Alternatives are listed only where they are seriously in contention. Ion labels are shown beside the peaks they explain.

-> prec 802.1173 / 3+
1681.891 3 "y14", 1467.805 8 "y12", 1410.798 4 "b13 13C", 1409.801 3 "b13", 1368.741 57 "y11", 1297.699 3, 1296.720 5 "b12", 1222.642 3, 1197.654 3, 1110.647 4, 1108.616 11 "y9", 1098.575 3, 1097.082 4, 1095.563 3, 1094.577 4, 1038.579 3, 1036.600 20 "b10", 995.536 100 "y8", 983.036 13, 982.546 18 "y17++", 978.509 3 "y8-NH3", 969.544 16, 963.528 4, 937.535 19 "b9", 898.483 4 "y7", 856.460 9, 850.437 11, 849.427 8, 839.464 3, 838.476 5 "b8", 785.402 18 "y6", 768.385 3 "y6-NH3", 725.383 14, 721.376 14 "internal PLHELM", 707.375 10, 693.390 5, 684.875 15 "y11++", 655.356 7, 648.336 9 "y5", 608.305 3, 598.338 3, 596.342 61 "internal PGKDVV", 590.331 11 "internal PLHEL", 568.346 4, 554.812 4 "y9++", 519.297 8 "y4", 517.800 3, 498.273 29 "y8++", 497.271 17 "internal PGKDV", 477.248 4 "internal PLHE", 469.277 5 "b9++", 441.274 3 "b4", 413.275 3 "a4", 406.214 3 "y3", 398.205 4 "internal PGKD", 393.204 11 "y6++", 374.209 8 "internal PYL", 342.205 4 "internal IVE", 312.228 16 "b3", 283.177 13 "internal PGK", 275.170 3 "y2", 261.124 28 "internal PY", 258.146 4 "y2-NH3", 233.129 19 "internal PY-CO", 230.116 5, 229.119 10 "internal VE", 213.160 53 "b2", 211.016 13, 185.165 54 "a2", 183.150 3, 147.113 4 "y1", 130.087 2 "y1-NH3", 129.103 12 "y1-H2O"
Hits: {"VIVEPGKDVVPYLPLHELMQK": 0.99}
Modified residues: none | Precursor error: +2.7 ppm | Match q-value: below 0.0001 | From protein: Protein HflK (hlfK, Q57CB1) | Residues: 344-364 | Organism: Brucella abortus | Order not fixed by the main ion series: V1-I2, P5-K7, P11-Y12

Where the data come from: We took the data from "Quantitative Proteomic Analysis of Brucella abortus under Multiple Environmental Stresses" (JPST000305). The analysed material came from Brucella abortus. Cells were washed, sonicated in lysis buffer, then proteins were reduced, alkylated and trypsin-digested in solution. Nano-LC C18, 195 min gradient, Q Exactive HF, data-dependent top-15 HCD, label-free quantification with Proteome Discoverer/SEQUEST. The sample: strain: 104-M; material: cells. Digestion protease: trypsin.